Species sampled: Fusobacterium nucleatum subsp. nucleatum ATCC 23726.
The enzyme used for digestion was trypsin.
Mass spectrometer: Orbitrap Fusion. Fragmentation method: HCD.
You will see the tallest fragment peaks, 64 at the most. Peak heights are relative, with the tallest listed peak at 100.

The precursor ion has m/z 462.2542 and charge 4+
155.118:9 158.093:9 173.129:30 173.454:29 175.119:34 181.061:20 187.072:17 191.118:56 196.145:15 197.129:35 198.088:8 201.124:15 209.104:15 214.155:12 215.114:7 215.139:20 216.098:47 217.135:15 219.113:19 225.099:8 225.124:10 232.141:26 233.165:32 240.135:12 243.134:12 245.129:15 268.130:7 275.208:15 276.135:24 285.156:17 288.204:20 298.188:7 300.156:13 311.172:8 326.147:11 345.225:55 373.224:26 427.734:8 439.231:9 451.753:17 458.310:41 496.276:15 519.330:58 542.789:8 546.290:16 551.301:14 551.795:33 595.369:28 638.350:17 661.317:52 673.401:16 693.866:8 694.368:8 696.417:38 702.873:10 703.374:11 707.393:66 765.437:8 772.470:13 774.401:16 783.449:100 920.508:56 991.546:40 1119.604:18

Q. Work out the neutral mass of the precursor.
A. Applying (m/z − 1.00728) × 4 yields 1844.988 Da.

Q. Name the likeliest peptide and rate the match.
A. LSQLEGVQAHSTHILGR [99%]

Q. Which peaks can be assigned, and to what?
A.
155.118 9 unassigned
158.093 9 y1-NH3+
173.129 30 a2+
173.454 29 unassigned
175.119 34 y1+
181.061 20 unassigned
187.072 17 internal EG
191.118 56 unassigned
196.145 15 unassigned
197.129 35 unassigned
198.088 8 internal SQ-H2O
201.124 15 b2+
209.104 15 internal AH
214.155 12 unassigned
215.114 7 y2-NH3+
215.139 20 internal LE-CO
216.098 47 internal SQ
217.135 15 unassigned
219.113 19 unassigned
225.099 8 internal HS
225.124 10 internal LE-H2O
232.141 26 y2+
233.165 32 unassigned
240.135 12 unassigned
243.134 12 internal LE
245.129 15 unassigned
268.130 7 unassigned
275.208 15 unassigned
276.135 24 unassigned
285.156 17 internal GVQ
288.204 20 unassigned
298.188 7 y5++
300.156 13 internal LEG
311.172 8 b3-H2O+
326.147 11 internal HST
345.225 55 y3+
373.224 26 unassigned
427.734 8 unassigned
439.231 9 internal STHI
451.753 17 y8-H2O++
458.310 41 y4+
496.276 15 y9++
519.330 58 unassigned
542.789 8 unassigned
546.290 16 unassigned
551.301 14 y10-H2O++
551.795 33 y10-NH3++
595.369 28 y5+
638.350 17 y12++
661.317 52 unassigned
673.401 16 unassigned
693.866 8 y13-H2O++
694.368 8 y13-H2O++ iso1
696.417 38 y6+
702.873 10 y13++
703.374 11 y13++ iso1
707.393 66 unassigned
765.437 8 y7-H2O+
772.470 13 unassigned
774.401 16 unassigned
783.449 100 y7+
920.508 56 y8+
991.546 40 y9+
1119.604 18 y10+

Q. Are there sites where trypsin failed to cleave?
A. None.